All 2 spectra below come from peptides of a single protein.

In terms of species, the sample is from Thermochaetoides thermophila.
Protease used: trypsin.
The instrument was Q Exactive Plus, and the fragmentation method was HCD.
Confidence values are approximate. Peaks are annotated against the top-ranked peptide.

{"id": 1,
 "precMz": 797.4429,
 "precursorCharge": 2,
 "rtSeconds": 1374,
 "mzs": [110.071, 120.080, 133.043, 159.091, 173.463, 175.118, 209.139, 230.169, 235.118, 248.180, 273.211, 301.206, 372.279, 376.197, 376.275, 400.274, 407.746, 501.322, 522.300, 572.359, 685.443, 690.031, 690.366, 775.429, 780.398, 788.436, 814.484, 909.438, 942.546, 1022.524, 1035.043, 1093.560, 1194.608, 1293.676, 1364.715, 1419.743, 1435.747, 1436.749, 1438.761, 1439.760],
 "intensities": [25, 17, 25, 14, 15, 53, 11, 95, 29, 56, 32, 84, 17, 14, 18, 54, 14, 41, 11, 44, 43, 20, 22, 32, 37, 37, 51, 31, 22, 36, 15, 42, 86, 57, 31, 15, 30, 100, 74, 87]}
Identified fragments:
* 175.118 = y1 +R
* 780.398 = y7
* 909.438 = y8 +E
* 1022.524 = y9 +L
* 1093.560 = y10 +A
* 1194.608 = y11 +T
* 1293.676 = y12 +V
* 301.206 = b1 +[TMT6plex]-A
* 400.274 = b2 +V
* 501.322 = b3 +T
* 572.359 = b4 +A
* 685.443 = b5 +L
* 814.484 = b6 +E
* 942.546 = b7 +Q
* 376.197 = y3-NH3
* 273.211 = a1
* 372.279 = a2
* 788.436 = prec-H2O++
* 120.080 = immonium F
* 230.169 = cleaved tag
Shortlist:
- [TMT6plex]-AVTALEQTSAFAR (99%)

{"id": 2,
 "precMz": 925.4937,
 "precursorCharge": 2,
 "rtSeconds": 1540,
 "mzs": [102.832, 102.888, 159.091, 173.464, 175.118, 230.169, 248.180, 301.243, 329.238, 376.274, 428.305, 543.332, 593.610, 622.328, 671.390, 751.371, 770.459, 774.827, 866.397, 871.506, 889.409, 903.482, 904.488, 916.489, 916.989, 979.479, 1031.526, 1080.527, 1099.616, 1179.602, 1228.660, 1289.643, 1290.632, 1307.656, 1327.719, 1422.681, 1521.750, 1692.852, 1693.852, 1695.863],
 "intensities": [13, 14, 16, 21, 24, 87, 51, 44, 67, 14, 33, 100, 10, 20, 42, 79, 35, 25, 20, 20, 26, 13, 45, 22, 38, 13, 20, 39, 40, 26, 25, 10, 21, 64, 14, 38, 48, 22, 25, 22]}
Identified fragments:
* 175.118 = y1 +R
* 622.328 = y6
* 751.371 = y7 +Q[Deamidated]
* 866.397 = y8 +D
* 979.479 = y9 +L
* 1080.527 = y10 +T
* 1179.602 = y11 +V
* 1307.656 = y12 +Q
* 1422.681 = y13 +D
* 1521.750 = y14 +V
* 329.238 = b1 +[TMT6plex]-V
* 428.305 = b2 +V
* 543.332 = b3 +D
* 671.390 = b4 +Q
* 770.459 = b5 +V
* 871.506 = b6 +T
* 1099.616 = b8 +LD
* 1228.660 = b9 +Q[Deamidated]
* 1327.719 = b10 +V
* 1289.643 = y12-H2O
* 1290.632 = y12-NH3
* 301.243 = a1
* 916.489 = prec-H2O++
* 916.989 = prec-NH3++
* 230.169 = cleaved tag
Shortlist:
- [TMT6plex]-VVDQVTLDQ[Deamidated]VYGGAR (99%)

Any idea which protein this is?
Citrate synthase (CTHT_0008530, G0S029, Chaetomium thermophilum).

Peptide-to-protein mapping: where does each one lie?
VVDQVTLDQVYGGAR (68-82), AVTALEQTSAFAR (180-192).

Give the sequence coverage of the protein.
28 of 473 residues, which is 6%.